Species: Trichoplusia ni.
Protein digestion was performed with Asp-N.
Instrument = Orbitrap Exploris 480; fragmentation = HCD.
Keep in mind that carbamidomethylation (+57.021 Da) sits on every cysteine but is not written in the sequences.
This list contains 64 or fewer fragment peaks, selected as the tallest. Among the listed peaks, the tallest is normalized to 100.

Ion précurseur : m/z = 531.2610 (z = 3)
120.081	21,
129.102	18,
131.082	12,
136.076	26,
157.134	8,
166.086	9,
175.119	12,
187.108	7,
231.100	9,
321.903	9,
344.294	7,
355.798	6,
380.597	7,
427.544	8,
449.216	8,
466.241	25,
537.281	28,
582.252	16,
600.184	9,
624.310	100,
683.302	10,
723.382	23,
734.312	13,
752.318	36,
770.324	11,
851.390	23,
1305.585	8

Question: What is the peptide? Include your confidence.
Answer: DVEHTTSVVSAYQR (0.99)

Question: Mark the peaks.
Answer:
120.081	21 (unassigned),
129.102	18 (unassigned),
131.082	12 (unassigned),
136.076	26 (Y immonium),
157.134	8 (unassigned),
166.086	9 (unassigned),
175.119	12 (y1),
187.108	7 (a2),
231.100	9 (unassigned),
321.903	9 (unassigned),
344.294	7 (unassigned),
355.798	6 (unassigned),
380.597	7 (unassigned),
427.544	8 (unassigned),
449.216	8 (y3-NH3),
466.241	25 (y3),
537.281	28 (y4),
582.252	16 (b5),
600.184	9 (unassigned),
624.310	100 (y5),
683.302	10 (b6),
723.382	23 (y6),
734.312	13 (unassigned),
752.318	36 (b7-H2O),
770.324	11 (b7),
851.390	23 (b8-H2O),
1305.585	8 (unassigned)